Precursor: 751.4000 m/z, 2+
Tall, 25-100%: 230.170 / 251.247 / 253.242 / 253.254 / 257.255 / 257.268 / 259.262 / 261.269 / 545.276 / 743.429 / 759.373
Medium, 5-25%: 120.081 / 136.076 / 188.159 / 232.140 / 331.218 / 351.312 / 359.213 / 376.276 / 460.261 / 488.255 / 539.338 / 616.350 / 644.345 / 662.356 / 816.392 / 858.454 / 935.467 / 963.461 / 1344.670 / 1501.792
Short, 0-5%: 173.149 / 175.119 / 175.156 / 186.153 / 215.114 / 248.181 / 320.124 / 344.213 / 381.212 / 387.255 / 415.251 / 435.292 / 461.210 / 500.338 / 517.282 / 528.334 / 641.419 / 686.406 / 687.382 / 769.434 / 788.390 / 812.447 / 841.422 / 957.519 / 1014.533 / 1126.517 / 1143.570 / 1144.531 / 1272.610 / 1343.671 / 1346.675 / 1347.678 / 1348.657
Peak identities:
230.170 tag ion
743.429 y4
759.373 b5
545.276 b3
616.350 a4
359.213 b1
858.454 y5
331.218 a1
376.276 y1
488.255 b2
644.345 b4
539.338 y2
460.261 a2
816.392 b6
1501.792 precursor
935.467 a7
136.076 Imm-Y
963.461 b7
120.081 Imm-F
686.406 y3
517.282 a3
320.124 internal-N[Deamidated]GF
1126.517 b8
957.519 y6
841.422 y5-NH3
Rank 1: [TMT6plex]-EEGVN[Deamidated]GFYK[TMT6plex], 0.99
Mods: a TMT 6/10/11-plex tag on the N-terminus, deamidation on N5 and a TMT 6/10/11-plex tag on K9 | Calculated mass: 1500.7866 Da | Matched intensity: 37% | Bond coverage: 8 of 8 | Species: Mytilus galloprovincialis | Residues whose order the peaks leave open: none

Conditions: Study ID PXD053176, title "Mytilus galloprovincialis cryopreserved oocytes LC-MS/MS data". Sample species: Mytilus galloprovincialis. Recorded for this sample: material: oocytes; multiplexed conditions: seawater control, DMSO 1.5 M, ethylene glycol 1.5 M, each cryoprotectant with flash freezing or monitored slow freezing; fraction: 3. Protease for the digest: trypsin. Run on LTQ Orbitrap Elite.